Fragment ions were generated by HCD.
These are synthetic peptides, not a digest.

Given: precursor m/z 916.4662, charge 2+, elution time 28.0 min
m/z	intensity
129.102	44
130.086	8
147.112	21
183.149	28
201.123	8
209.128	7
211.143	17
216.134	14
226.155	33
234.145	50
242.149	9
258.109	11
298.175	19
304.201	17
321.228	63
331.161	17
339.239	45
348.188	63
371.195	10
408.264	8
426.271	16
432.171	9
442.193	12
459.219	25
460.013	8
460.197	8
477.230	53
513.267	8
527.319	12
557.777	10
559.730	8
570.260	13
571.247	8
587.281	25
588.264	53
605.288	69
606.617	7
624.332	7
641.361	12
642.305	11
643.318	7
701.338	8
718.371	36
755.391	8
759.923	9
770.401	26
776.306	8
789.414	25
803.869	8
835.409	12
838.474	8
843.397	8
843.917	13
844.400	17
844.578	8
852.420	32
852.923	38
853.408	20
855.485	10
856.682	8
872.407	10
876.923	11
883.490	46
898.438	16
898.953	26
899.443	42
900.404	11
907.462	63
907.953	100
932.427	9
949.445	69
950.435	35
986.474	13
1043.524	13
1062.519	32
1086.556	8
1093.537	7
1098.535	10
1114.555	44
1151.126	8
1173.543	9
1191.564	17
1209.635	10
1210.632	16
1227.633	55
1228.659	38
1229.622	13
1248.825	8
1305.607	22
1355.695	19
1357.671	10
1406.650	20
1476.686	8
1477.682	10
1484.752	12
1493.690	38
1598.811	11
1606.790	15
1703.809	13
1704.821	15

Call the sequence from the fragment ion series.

At charge 2+, a precursor m/z of 916.4662 gives a neutral mass of 1830.918 Da.

y ladder (C-terminus first), start = water + proton (19.018):
y1 147.112: +128.094 = K
y2 234.145: +87.033 = S
y3 348.188: +114.043 = N
y4 477.230: +129.042 = E
y5 605.288: +128.058 = Q
y6 718.371: +113.083 = L/I
y7 789.414: +71.043 = A
y8 949.445: +160.031 = C(+57.02)
y9 1062.519: +113.074 = L/I
y10 1191.564: +129.045 = E
y11 1305.607: +114.043 = N
y12 1406.650: +101.043 = T
y13 1493.690: +87.040 = S
y14 1606.790: +113.100 = L/I
End of the y ladder to MH+: 225.14 = a gap that may be K + P (this step gives no order)

b series, N-terminal residue first, counted from a proton (1.007):
b2 226.155: +225.148 = a gap that may be K + P (this step gives no order)
b3 339.239: +113.084 = L/I
b4 426.271: +87.032 = S
b5 527.319: +101.048 = T
b6 641.361: +114.042 = N
b7 770.401: +129.040 = E
b8 883.490: +113.089 = L/I
b9 1043.524: +160.034 = C(+57.02)
b10 1114.555: +71.031 = A
b11 1227.633: +113.078 = L/I
b12 1355.695: +128.062 = Q
b13 1484.752: +129.057 = E
Going from the last b ion to the whole peptide (MH+ minus water): 329.16 = residues not identified by this step

Reading, N- to C-terminus: <225.148>LSTNELC(+57.02)ALQENSK (unresolved stretches are given as masses). L stands for leucine or isoleucine, which have the same mass.

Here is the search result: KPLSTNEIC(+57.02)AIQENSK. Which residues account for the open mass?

Gap 225.148 -> KP (225.148)
Total: 1830.915 Da calculated, 1830.918 Da from the precursor.

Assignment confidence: 99%
Identified fragments: 129.102 (y1-H2O), 130.086 (y1-NH3), 147.112 (y1), 183.149 (int. PL-CO), 201.123 (int. LS), 209.128 (b2-NH3), 211.143 (int. PL), 216.134 (y2-H2O), 226.155 (b2), 234.145 (y2), 242.149 (int. IQ), 258.109 (int. QE), 298.175 (int. PLS), 321.228 (b3-H2O), 331.161 (y3-NH3), 339.239 (b3), 348.188 (y3), 371.195 (int. IQE), 408.264 (b4-H2O), 426.271 (b4), 432.171 (int. STNE), 459.219 (y4-H2O), 460.197 (y4-NH3), 477.230 (y4), 513.267 (int. PLSTN), 527.319 (b5), 557.777 (b10^2), 587.281 (y5-H2O), 588.264 (y5-NH3), 605.288 (y5), 624.332 (b6-NH3), 641.361 (b6), 642.305 (int. PLSTNE), 701.338 (y6-NH3), 718.371 (y6), 770.401 (b7), 789.414 (y7), 843.397 (b15^2), 843.917 (y15-NH3^2), 852.420 (y15^2), 852.923 (y15^2 isotope), 883.490 (b8), 907.462 (parent-H2O^2), 907.953 (parent-NH3^2), 932.427 (y8-NH3), 949.445 (y8), 1043.524 (b9), 1062.519 (y9), 1086.556 (a10), 1114.555 (b10), 1173.543 (y10-H2O), 1191.564 (y10), 1209.635 (b11-H2O), 1210.632 (b11-NH3), 1227.633 (b11), 1305.607 (y11), 1355.695 (b12), 1406.650 (y12), 1476.686 (y13-NH3), 1477.682 (y13-NH3 isotope), 1484.752 (b13), 1493.690 (y13), 1606.790 (y14), 1703.809 (y15), 1704.821 (y15 isotope)